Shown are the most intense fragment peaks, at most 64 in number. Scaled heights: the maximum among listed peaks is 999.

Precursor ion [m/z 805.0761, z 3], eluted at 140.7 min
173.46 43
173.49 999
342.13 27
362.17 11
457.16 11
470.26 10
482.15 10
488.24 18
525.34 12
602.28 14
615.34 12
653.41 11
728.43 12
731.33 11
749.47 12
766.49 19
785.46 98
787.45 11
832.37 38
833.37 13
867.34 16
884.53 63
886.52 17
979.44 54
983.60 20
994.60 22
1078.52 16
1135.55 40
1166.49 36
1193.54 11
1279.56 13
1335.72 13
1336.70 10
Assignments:
488.24: y4
602.28: y5
731.33: y6
832.37: y7
979.44: y8
1078.52: y9
1193.54: y10
525.34: b5
653.41: b6
766.49: b7
994.60: b9
1335.72: b12
Matches:
* QLGIIQLLDPEDVFTENPDEK, fairly high, 90%
Calculated monoisotopic mass: 2412.2060 Da | Error: +0.2 ppm | Cleavages seen: 11 of 20 | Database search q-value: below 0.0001 | Neutral mass: 2412.206 Da | Order not fixed by the main ion series: Q1-I5, L8-D9, P10-E11, P18-K21

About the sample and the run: The sample is from Sus scrofa. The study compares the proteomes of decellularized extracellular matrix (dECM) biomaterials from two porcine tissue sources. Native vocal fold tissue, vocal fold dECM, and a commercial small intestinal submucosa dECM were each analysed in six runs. Sample conditions: material: vocal fold; treatment: native (not decellularized). Protein digestion was performed with trypsin. Measured on Orbitrap Fusion.